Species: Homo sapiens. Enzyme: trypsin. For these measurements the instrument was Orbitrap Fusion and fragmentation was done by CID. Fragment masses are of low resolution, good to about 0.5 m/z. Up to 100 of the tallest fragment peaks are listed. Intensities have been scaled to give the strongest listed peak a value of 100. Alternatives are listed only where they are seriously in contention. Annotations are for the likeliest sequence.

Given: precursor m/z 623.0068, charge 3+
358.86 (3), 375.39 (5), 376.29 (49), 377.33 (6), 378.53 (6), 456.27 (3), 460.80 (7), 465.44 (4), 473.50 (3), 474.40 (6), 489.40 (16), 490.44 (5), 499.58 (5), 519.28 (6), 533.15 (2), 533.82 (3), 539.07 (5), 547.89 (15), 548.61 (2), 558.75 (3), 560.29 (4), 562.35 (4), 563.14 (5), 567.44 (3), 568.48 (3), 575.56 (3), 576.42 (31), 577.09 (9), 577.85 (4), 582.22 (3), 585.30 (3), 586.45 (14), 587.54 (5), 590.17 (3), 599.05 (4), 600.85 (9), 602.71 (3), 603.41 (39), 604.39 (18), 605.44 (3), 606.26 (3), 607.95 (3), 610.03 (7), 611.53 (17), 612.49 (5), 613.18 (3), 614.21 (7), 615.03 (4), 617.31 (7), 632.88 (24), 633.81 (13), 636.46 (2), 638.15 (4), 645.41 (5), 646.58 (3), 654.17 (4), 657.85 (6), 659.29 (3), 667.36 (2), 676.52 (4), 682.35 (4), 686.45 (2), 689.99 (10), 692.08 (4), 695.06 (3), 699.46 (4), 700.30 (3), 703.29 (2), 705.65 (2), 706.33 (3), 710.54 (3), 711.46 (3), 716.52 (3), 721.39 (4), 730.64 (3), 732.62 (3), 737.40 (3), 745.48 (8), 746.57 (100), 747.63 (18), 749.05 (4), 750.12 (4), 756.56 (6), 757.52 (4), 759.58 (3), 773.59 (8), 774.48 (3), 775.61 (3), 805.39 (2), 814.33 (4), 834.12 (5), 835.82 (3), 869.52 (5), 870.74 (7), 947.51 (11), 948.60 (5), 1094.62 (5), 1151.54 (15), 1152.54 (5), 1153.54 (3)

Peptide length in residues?
Number of residues: 13.

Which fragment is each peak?
y1	376.29
y2	489.40
y3	603.41
y4	716.52
y5	773.59
b3	519.28
b7	947.51
b8	1094.62
b8++	547.89
b9	1151.54
b9++	576.42
b10++	632.88
b11++	689.99
b12++	746.57
y3-NH3	586.45
y1 13C	377.33
y2 13C	490.44
y3-NH3 13C	587.54
y3 13C	604.39
y5 13C	774.48
b7 13C	948.60
b9 13C	1152.54

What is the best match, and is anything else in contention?
[TMT6plex]-MASPESDFGINLK[TMT6plex]
Est. probability: 99%